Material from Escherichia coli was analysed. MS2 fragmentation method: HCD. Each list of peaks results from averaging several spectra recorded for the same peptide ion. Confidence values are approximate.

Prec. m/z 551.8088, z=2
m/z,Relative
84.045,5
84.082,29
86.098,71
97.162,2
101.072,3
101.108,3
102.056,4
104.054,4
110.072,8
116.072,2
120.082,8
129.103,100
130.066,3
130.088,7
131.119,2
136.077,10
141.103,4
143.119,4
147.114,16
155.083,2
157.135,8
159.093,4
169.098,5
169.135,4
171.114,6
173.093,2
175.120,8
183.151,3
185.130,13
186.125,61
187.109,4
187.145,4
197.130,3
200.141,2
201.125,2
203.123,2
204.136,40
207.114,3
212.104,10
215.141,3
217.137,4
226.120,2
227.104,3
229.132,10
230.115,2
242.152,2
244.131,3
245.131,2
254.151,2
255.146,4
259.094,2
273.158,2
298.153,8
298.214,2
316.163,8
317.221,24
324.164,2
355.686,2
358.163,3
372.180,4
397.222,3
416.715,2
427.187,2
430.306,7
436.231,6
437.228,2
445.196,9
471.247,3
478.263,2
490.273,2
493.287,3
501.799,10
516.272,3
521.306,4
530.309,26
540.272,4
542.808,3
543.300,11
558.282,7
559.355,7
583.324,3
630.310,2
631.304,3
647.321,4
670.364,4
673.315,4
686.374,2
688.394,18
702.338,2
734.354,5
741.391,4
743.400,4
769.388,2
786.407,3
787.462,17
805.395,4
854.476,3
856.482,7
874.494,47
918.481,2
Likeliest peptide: [Carbamyl]-GKSVEEILGK 95%
Mods: carbamylation on the N-terminus
Formula: C47H83N13O17
Theoretical neutral mass: 1101.6030 Da
Intensity explained: 69%
Residues the ladder does not order: none
Peak annotations: 129.103: y1-18, 86.098: L/I immonium, 186.125: y2-18, 874.494: y8, 204.136: y2, 84.082: K-17 immonium, 317.221: y3, 688.394: y6, 787.462: y7, 147.114: y1, 543.300: parent-17^2+, 501.799: y9^2+, 229.132: b2, 212.104: b2-17, 445.196: internal SVEE, 298.153: b3-18, 316.163: b3, 130.088: y1-17, 856.482: y8-18, 430.306: y4, 559.355: y5, 171.114: internal LG, 84.045: E-18 immonium, 102.056: E immonium, 187.109: y2-17, 372.180: internal EEI, 143.119: internal LG-28, 673.315: b6, 786.407: b7, 542.808: parent-18^2+, 397.222: b4-18, 471.247: internal VEEI, 101.108: K immonium, 493.287: y9-17^2+, 358.163: internal VEE, 259.094: internal EE, 769.388: b7-17